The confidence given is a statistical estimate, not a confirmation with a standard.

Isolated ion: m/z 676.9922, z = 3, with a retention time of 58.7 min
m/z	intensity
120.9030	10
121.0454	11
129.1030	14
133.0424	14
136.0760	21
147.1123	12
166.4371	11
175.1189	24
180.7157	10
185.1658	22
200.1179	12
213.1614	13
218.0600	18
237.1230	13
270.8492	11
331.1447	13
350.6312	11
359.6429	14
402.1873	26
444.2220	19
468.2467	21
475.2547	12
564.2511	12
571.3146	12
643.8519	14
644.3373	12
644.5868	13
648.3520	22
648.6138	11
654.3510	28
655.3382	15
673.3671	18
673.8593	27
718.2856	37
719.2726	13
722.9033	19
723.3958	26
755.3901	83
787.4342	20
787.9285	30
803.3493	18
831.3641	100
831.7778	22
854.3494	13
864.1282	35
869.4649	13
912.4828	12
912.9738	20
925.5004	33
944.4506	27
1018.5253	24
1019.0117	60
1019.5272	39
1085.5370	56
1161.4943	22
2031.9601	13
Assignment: TYSHDNIIC[+57.0215]GITSVSFSK (confidence 99%)
Chemical formula: C88H137N23O30S; Precursor mass error: -3.7 ppm; Backbone bonds with an ion: 9 of 17; Source protein: Guanine nucleotide-binding protein G(I)/G(S)/G(T) subunit beta-1 (GNB1, P62873); Taxon: Homo sapiens; Measured neutral mass: 2027.955 Da
Peak assignments:
129.1030: y1-H2O
133.0424: imm C(cam)
136.0760: imm Y
147.1123: y1
237.1230: a2
331.1447: int IC[+57.0215]G
350.6312: b6-H2O++
359.6429: b6++
468.2467: y4
654.3510: y6
718.2856: b6
755.3901: y7
831.3641: b7
925.5004: y9
944.4506: b8
1085.5370: y10
1161.4943: b10

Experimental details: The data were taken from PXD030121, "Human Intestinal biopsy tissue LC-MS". Sampled organism(s): Homo sapiens. Sample conditions: material: colon biopsy tissue; clinical group: severe ulcerative colitis; treatment: none (no infliximab history). The digestion used trypsin. Instrument: Orbitrap Exploris 480; fragmentation: HCD.